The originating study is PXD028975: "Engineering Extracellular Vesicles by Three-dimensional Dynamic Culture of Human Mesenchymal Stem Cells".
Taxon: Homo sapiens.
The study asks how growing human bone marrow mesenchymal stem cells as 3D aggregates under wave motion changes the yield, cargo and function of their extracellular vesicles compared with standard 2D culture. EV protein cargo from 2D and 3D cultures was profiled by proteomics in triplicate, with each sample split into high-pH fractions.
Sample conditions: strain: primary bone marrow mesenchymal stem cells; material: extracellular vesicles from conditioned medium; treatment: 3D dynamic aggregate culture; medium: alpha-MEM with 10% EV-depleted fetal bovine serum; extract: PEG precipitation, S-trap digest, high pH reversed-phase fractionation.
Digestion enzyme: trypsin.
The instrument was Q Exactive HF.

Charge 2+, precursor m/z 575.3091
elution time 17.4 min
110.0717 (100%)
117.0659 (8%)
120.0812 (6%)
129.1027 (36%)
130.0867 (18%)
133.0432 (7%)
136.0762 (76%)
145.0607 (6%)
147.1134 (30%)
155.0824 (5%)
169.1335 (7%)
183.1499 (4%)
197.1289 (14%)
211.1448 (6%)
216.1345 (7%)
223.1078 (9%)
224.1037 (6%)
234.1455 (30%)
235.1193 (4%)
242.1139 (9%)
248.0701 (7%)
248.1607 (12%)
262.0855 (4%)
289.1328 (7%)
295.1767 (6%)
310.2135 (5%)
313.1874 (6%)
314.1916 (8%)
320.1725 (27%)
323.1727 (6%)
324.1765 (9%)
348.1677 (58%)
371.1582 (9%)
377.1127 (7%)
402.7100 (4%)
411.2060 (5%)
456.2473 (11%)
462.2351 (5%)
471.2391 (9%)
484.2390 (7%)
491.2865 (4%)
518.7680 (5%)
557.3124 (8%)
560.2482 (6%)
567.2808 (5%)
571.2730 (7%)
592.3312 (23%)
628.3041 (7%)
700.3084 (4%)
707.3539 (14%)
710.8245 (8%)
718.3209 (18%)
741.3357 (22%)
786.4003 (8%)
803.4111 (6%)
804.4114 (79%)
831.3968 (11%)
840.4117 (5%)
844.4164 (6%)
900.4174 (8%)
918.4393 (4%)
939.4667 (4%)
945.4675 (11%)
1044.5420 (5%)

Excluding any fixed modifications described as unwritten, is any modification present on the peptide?
Affirmative: carbamidomethylation on C9.

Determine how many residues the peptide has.
The peptide has 10 residues.

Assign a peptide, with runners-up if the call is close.
LPVVPHAEC[+57.0215]K (prob. 99%)

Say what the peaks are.
| m/z | ion |
|---|---|
| 147.1134 | y1 +K |
| 741.3357 | y6 |
| 840.4117 | y7 +V |
| 939.4667 | y8 +V |
| 518.7680 | y9 2+ +P |
| 211.1448 | b2 +LP |
| 310.2135 | b3 +V |
| 129.1027 | y1-H2O |
| 130.0867 | y1-NH3 |
| 289.1328 | y2-H2O |
| 183.1499 | a2 |
| 110.0717 | imm(H) |
| 133.0432 | imm(C(cam)) |

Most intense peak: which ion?
m/z 110.0717 = imm(H); the immonium ion of histidine.

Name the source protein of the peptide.
Isoform 2 of Mannan-binding lectin serine protease 1 (MASP1, P48740-2), residues 622 to 631.

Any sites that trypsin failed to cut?
Zero.

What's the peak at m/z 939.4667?
m/z 939.4667 is assigned as y8, that is, the last 8 residues (VVPHAECK), charge 1+.